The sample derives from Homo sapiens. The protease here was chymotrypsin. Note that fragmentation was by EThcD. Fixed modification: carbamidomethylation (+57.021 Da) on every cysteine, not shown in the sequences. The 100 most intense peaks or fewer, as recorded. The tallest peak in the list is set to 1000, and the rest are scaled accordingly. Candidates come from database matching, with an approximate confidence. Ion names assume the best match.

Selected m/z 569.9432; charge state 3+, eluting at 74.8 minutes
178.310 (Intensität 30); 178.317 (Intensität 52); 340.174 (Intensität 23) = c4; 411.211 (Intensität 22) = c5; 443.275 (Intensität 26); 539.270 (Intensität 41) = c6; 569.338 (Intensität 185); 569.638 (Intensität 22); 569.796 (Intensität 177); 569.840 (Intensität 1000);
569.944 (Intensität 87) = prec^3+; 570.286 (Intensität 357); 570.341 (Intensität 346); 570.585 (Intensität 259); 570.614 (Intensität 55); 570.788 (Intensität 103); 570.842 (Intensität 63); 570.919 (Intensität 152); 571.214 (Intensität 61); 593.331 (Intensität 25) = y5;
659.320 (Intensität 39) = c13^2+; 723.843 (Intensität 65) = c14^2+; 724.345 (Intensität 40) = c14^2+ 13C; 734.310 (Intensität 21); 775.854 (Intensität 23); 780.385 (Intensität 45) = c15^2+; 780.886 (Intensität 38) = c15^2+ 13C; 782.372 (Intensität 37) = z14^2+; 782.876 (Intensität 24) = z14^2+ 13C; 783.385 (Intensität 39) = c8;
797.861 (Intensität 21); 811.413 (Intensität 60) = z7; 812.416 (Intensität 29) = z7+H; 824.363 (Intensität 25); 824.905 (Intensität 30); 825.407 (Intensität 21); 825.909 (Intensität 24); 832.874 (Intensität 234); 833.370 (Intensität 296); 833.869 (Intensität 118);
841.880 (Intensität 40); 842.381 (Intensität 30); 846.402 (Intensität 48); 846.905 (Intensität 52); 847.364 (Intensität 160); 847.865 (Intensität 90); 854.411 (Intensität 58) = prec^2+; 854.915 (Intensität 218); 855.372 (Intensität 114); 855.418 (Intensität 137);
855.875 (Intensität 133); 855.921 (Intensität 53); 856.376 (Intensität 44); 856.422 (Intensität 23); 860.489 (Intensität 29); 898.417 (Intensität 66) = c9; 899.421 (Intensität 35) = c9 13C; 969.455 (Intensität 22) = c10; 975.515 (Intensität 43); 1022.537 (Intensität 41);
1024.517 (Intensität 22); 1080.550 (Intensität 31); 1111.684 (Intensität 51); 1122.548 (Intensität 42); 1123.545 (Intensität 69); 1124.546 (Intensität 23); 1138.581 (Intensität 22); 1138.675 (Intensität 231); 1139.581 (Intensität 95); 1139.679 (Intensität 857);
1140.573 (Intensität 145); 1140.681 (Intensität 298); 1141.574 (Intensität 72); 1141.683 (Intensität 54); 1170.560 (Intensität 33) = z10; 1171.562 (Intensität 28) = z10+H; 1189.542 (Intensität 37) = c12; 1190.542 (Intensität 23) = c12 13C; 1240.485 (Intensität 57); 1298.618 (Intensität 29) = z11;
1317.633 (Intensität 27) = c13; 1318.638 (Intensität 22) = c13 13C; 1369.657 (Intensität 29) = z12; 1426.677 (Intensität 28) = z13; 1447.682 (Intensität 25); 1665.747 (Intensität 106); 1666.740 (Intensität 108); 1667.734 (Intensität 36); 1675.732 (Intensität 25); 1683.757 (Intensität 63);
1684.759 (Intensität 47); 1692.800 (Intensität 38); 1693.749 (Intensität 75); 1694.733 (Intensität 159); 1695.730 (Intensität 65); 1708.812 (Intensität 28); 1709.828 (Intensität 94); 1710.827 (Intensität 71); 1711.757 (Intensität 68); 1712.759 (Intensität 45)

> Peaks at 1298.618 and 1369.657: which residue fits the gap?
Taking the difference yields 71.039, in agreement with alanine (A), residue mass 71.037.

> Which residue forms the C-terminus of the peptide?
Residue: phenylalanine (F).

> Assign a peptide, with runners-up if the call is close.
GAHGAQFPDAYGKELF (0.99)

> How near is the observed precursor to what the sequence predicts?
theoretical_mz=569.9424; error=+1.5 ppm.

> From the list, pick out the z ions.
z7, z10, z11, z12, z13 and z14.

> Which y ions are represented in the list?
y5.